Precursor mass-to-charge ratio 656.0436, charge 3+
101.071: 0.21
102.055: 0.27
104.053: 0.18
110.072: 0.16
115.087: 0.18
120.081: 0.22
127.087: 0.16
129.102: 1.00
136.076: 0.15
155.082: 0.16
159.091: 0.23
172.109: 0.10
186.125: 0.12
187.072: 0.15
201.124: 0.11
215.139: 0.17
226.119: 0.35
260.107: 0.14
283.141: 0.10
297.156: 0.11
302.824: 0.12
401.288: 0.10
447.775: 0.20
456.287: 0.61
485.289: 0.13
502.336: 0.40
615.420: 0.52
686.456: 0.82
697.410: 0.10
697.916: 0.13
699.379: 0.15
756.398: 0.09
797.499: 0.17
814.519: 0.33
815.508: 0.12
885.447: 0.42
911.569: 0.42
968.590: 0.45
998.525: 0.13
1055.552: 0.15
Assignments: 101.071 (imm(Q)), 102.055 (imm(E)), 127.087 (int. GP-CO), 155.082 (int. GP), 159.091 (imm(W)), 186.125 (int. GK), 187.072 (int. GE), 215.139 (int. LT), 226.119 (int. PQ), 283.141 (int. GPQ), 297.156 (int. PQA), 401.288 (y3), 447.775 (y8-NH3 2+), 456.287 (y8 2+), 485.289 (b4), 502.336 (y4), 615.420 (y5), 686.456 (y6), 699.379 (b6), 756.398 (b7), 814.519 (y7), 885.447 (b8), 911.569 (y8), 968.590 (y9), 998.525 (b9), 1055.552 (b10)
First choice: WGKIDVGEIGPQALTRLL - very strong
Modified residues: none
Elemental formula: C90H148N24O25
Calculated mass: 1965.1047 Da
Matched intensity: 71%
Bond coverage: 11 of 17
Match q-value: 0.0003
Protein match: Hemoglobin beta-A chain (Q2KKV2)
Stretches of unproven order: W1-I4, D5-V6, R16-L18

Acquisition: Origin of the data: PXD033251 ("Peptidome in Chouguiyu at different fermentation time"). Source species: Siniperca chuatsi. The sample: material: fermented fish (Chouguiyu); treatment: spontaneous fermentation; time: 8 days fermentation; extract: peptide extract (0.01 M HCl, ethanol deproteinised). The experiment did not involve protease digestion of the sample. Instrument: Q Exactive HF, HCD.